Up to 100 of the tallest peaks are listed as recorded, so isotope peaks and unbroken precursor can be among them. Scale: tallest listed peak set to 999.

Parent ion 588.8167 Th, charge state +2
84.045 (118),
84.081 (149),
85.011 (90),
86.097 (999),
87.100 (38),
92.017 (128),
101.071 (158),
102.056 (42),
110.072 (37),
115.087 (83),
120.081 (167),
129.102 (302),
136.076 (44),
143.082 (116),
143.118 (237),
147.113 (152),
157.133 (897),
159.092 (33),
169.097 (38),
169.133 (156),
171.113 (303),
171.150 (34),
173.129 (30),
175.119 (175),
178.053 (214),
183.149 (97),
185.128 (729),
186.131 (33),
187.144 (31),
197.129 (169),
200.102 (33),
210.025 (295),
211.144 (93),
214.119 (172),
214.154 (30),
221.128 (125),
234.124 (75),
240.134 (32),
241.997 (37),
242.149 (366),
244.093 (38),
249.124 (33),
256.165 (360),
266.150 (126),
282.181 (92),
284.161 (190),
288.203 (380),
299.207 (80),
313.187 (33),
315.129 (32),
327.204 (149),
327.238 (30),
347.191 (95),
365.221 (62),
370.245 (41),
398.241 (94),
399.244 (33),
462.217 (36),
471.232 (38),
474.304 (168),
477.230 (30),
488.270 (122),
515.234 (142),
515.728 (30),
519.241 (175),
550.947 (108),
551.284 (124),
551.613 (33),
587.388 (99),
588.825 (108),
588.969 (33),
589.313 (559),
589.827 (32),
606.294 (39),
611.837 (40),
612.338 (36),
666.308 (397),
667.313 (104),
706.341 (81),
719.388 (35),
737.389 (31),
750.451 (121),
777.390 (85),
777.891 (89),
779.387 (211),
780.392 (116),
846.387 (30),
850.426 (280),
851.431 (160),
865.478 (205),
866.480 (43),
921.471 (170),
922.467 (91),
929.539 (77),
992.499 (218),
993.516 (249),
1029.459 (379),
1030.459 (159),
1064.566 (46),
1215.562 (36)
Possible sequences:
1. ALAAALFGDAEK - 99%
Chemical formula: C53H85N13O17; Theoretical neutral mass: 1175.6186 Da; Share of listed intensity explained: 47%; Cleavages seen: 9 of 11; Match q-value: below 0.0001; Neutral mass: 1175.619 Da; Residues the ladder does not order: A1-L2, A10-E11
Annotation: 84.045 E-18 immonium | 84.081 K-17 immonium | 86.097 L/I immonium | 87.100 L/I immonium+i | 102.056 E immonium | 120.081 F immonium | 129.102 y1-18 | 147.113 y1 | 157.133 a2 | 185.128 b2 | 186.131 b2+i | 214.119 internal AAA | 244.093 internal GDA | 256.165 b3 | 299.207 a4 | 327.204 b4 | 347.191 y3 | 370.245 a5 | 398.241 b5 | 399.244 b5+i | 462.217 y4 | 519.241 y5 | 666.308 y6 | 667.313 y6+i | 779.387 y7 | 780.392 y7+i | 850.426 y8 | 851.431 y8+i | 921.471 y9 | 922.467 y9+i | 992.499 y10

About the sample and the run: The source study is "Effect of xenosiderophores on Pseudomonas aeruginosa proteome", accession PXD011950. The sample was taken from Pseudomonas aeruginosa PAO1. Conditions of this sample: strain: PAO1; material: cell lysate; medium: iron-starvation medium. Protease: trypsin. The data come from Q Exactive.